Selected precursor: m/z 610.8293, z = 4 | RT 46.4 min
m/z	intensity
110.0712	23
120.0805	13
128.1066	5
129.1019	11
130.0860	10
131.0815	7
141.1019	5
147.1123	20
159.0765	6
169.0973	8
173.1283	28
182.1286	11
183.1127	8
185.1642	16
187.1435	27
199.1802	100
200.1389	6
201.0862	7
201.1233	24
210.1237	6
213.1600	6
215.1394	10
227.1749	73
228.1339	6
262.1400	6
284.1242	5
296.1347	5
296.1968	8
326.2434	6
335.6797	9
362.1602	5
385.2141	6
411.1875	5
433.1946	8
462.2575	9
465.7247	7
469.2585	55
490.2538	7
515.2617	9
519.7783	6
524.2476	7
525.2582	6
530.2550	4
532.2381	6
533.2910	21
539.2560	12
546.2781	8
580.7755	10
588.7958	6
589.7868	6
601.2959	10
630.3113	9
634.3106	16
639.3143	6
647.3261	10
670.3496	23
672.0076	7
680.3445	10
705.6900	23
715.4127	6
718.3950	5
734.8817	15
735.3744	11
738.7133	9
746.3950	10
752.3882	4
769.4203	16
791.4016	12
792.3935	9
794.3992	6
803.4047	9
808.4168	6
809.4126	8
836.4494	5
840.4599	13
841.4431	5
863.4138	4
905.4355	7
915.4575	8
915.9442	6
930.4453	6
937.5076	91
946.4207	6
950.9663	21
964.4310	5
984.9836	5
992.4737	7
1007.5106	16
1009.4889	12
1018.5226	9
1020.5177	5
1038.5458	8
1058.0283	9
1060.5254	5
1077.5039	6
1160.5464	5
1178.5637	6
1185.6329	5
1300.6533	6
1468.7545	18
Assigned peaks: immonium H 110.0712; immonium F 120.0805; y1-H2O 129.1019; y1-NH3 130.0860; internal-AS-CO 131.0815; internal-PA-CO 141.1019; y1 147.1123; internal-AS 159.0765; internal-PA 169.0973; internal-VT-CO 173.1283; internal-VT-H2O 183.1127; internal-LV-CO 185.1642; internal-TL-CO 187.1435; a2 199.1802; internal-VT 201.1233; internal-LV 213.1600; internal-TL 215.1394; b2 227.1749; y2 262.1400; internal-PAD 284.1242; internal-ASH 296.1347; b3 326.2434; y6++ 335.6797; y7++ 385.2141; internal-ASHH 433.1946; y4 462.2575; y9++ 469.2585; y14+++ 490.2538; y10++ 519.7783; internal-PADFT 532.2381; y5 533.2910; y18+++ 634.3106; y6 670.3496; y19+++ 672.0076; y20+++ 705.6900; y14++ 734.8817; y21+++ 738.7133; b14++ 752.3882; y7 769.4203; y15-H2O++ 794.3992; y15++ 803.4047; b16++ 836.4494; y8 840.4599; y16-NH3++ 863.4138; y17++ 915.4575; y9 937.5076; y18++ 950.9663; y19++ 1007.5106; y10 1038.5458; y20++ 1058.0283; y11 1185.6329; y12 1300.6533; y14 1468.7545
Proposed peptide: LLVTLASHHPADFTPAVHASLDK [99%]
Molecular formula: C111H174N30O32
Precursor error: -1.2 ppm
Explained intensity: 72%
Observed mass: 2439.288 Da
Specificity: one end was not made by the enzyme
Order taken from the database: S7-H8, P10-A11, S20-L21

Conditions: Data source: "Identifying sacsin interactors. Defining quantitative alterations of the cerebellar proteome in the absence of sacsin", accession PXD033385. Organisms in this study: Homo sapiens and Mus musculus. Recorded for this sample: strain: C57BL/6; material: cerebellum; genotype: Sacs knockout; extract: whole tissue lysate (8 M urea); method: Orbitrap Exploris 480. Peptides were produced with trypsin as the protease. Precursors were fragmented using HCD.